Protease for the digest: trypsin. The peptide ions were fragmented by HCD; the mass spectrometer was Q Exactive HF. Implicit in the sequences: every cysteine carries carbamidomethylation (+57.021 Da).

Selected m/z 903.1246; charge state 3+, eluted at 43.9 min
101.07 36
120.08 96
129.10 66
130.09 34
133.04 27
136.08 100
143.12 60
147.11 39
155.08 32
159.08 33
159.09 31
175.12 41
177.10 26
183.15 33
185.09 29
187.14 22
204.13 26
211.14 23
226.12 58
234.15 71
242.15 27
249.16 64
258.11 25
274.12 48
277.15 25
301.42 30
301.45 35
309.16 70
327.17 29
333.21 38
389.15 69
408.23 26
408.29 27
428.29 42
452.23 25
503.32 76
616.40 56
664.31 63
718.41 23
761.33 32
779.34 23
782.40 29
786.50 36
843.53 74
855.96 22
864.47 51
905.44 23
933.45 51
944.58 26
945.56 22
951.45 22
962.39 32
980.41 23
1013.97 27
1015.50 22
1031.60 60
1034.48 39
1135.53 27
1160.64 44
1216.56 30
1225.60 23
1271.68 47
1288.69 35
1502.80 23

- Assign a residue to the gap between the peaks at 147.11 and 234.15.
  Here the gap is 87.04, a match for serine (S) with its residue mass of 87.03.

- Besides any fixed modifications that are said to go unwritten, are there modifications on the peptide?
  Nope.

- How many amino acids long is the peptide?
  The peptide is 26 residues long.

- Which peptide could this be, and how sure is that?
  - ICDFGSVSNPQTIQESTGGIIGLVSK (prob. 0.99)

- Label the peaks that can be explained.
  147.11 y1+ +K
234.15 y2+ +S
333.21 y3+ +V
503.32 y5+ +GL
616.40 y6+ +I
786.50 y8+ +GI
843.53 y9+ +G
944.58 y10+ +T
1031.60 y11+ +S
1160.64 y12+ +E
1288.69 y13+ +Q
864.47 y17++
274.12 b2+ +IC
389.15 b3+ +D
779.34 b7+
980.41 b9+ +SN
129.10 y1-H2O+
130.09 y1-NH3+
428.29 y4-H2O+
1271.68 y13-NH3+
855.96 y17-NH3++
761.33 b7-H2O+
962.39 b9-H2O+
159.08 int(TG)
226.12 int(PQ)
242.15 int(IQ)
258.11 int(QE)
309.16 int(PQT-H2O)
327.17 int(PQT)
101.07 imm(Q)
120.08 imm(F)
133.04 imm(C(cam))

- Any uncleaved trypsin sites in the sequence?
  Missed sites: 0.

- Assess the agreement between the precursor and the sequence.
  The mass error is -0.5 ppm, as the calculated m/z is 903.1251.

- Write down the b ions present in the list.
  b2, b3, b7 and b9.